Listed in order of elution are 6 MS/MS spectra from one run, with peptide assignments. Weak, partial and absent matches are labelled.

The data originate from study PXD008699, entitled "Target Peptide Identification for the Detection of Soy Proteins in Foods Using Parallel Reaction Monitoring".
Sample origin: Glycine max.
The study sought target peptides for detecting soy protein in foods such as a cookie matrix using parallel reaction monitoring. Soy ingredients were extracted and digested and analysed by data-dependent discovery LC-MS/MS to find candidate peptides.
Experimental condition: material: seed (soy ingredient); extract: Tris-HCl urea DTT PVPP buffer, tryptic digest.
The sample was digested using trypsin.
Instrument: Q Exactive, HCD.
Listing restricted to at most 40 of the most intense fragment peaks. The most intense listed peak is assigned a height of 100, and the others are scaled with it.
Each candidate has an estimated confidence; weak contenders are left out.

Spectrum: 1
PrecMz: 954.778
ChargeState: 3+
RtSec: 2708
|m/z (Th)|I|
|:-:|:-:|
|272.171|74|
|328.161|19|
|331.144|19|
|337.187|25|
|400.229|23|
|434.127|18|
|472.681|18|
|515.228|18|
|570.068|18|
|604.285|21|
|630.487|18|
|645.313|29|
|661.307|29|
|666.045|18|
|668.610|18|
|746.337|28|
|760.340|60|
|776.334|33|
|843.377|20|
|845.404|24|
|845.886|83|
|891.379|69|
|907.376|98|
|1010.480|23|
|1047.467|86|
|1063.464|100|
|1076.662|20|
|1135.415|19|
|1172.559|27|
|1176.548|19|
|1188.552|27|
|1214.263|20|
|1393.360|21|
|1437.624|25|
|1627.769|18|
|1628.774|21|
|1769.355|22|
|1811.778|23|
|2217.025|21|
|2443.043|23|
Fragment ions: 272.171 y2, 400.229 y3, 604.285 y5, 661.307 y6, 776.334 y7, 907.376 y8, 1063.464 y10, 1176.548 y11, 1437.624 y13, 845.886 y16^2, 746.337 b7, 845.404 b8, 1172.559 b11, 843.377 y8-CH4SO, 760.340 y14-NH3^2, 328.161 int QAQ, 331.144 int C[+57.0215]LG, 515.228 int PGVTC[+57.0215]
Suggested sequence: ISGEDLMVQAQPGVTC[+57.0215]LGVMN[+0.9840]GGM[+15.9949]QPR (0.65) or ISGEDLMVQAQPGVTC[+57.0215]LGVM[+15.9949]N[+0.9840]GGMQPR (0.25)

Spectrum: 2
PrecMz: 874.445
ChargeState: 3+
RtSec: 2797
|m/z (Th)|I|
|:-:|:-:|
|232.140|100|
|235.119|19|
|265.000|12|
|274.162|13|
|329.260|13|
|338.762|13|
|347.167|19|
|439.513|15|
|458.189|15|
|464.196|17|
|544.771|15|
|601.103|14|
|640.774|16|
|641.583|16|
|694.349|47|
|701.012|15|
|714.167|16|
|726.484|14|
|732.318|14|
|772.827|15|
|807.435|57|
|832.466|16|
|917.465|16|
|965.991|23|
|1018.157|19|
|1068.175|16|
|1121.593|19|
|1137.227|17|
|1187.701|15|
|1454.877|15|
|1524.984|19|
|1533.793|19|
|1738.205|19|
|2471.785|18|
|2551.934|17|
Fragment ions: 232.140 y2, 347.167 y3, 694.349 y6, 807.435 y7, 1121.593 y10, 1533.793 y14, 917.465 y16^2, 965.991 y17^2, 544.771 b9^2, 235.119 int PH, 464.196 int NAMF
Suggested sequence: KNAMFVPHYNLNANSIIYALN[+0.9840]GR (0.90)

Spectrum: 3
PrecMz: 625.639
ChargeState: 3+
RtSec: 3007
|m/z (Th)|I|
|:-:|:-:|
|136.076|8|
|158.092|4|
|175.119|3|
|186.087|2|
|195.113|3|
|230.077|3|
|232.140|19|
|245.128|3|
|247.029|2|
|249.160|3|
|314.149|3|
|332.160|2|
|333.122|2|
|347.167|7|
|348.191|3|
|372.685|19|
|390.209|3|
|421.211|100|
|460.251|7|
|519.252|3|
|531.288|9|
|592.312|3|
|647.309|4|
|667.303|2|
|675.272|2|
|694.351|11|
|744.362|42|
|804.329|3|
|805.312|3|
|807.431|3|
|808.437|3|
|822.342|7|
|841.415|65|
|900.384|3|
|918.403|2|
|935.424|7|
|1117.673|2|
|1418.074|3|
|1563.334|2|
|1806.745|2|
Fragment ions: 175.119 y1, 390.209 y3, 519.252 y4, 647.309 y5, 744.362 y6, 372.685 y6^2, 841.415 y7, 421.211 y7^2, 230.077 b2, 675.272 b6, 822.342 b7, 935.424 b8, 158.092 y1-NH3, 592.312 y10-NH3^2, 804.329 b7-H2O, 805.312 b7-NH3, 918.403 b8-NH3, 195.113 int PP, 245.128 int PF, 314.149 int PFS-H2O, 332.160 int PFS, 348.191 int SFL, 667.303 int PPQESQ
Suggested sequence: NN[+0.9840]NPFSFLVPPQESQR (0.70) or N[+0.9840]NNPFSFLVPPQESQR (0.30)

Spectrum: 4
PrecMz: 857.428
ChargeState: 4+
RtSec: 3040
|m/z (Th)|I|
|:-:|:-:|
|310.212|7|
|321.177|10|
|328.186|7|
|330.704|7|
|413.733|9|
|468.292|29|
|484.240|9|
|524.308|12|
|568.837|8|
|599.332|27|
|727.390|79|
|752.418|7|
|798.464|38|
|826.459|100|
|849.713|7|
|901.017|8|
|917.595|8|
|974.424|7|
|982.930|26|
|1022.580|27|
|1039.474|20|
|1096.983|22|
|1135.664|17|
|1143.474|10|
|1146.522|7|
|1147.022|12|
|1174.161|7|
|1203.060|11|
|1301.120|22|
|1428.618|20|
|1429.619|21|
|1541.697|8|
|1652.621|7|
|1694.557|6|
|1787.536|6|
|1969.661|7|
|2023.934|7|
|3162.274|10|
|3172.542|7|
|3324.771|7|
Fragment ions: 321.177 y3, 484.240 y4, 1143.474 y9, 1428.618 y11, 1541.697 y12, 982.930 y16^2, 1039.474 y17^2, 1096.983 y18^2, 1146.522 y19^2, 1203.060 y20^2, 1301.120 y22^2, 468.292 b4, 599.332 b5, 727.390 b6, 826.459 b7, 413.733 b7^2, 1022.580 b9, 1135.664 b10, 974.424 y16-NH3^2, 798.464 a7, 310.212 int PVL, 328.186 int LVD, 524.308 int PVLVD, 1147.022 y19^2 iso1, 1429.619 y11 iso1
Suggested sequence: RTPLMQVPVLVDLN[+0.9840]GNHLWVNC[+57.0215]EQQYSSK (0.80) or RTPLMQVPVLVDLNGN[+0.9840]HLWVNC[+57.0215]EQQYSSK (0.15)

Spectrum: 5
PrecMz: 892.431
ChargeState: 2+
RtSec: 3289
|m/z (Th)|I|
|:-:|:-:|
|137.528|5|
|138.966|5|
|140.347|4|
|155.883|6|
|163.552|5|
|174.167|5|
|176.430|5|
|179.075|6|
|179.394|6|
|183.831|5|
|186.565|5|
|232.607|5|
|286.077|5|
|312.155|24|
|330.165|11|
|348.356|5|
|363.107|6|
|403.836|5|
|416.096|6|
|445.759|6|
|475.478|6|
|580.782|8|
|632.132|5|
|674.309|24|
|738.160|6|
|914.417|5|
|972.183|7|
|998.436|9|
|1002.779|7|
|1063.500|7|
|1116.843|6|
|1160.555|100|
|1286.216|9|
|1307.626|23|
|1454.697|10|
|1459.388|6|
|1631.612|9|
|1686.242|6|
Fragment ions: 674.309 y5, 1063.500 y8, 1160.555 y9, 580.782 y9^2, 1307.626 y10, 1454.697 y11, 330.165 b3, 312.155 b3-H2O
Suggested sequence: ESLFFPFELPSEE[+57.0215]R (0.20) or ESLFFPFELPSE[+57.0215]ER (0.20)

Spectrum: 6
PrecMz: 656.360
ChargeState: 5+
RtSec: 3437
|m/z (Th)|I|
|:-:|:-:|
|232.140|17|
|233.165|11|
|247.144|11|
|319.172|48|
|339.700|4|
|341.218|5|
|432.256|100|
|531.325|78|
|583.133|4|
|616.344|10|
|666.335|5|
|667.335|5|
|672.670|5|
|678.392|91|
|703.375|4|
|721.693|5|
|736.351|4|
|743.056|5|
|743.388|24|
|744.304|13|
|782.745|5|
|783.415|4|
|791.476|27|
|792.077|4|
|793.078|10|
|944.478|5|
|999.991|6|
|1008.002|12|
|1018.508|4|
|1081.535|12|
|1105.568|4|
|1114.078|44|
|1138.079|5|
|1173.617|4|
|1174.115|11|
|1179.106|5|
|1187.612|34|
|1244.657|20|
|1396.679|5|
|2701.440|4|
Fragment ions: 232.140 y2, 319.172 y3, 432.256 y4, 531.325 y5, 678.392 y6, 339.700 y6^2, 791.476 y7, 341.218 b3, 616.344 b5, 703.375 b6, 1114.078 b20^2, 743.056 b20^3, 1187.612 b21^2, 792.077 b21^3, 1105.568 b20-NH3^2, 1179.106 b21-NH3^2, 247.144 int FV
Suggested sequence: IVQFQSKPN[+0.9840]TILLPHHADADFLLFVLSGR (0.70)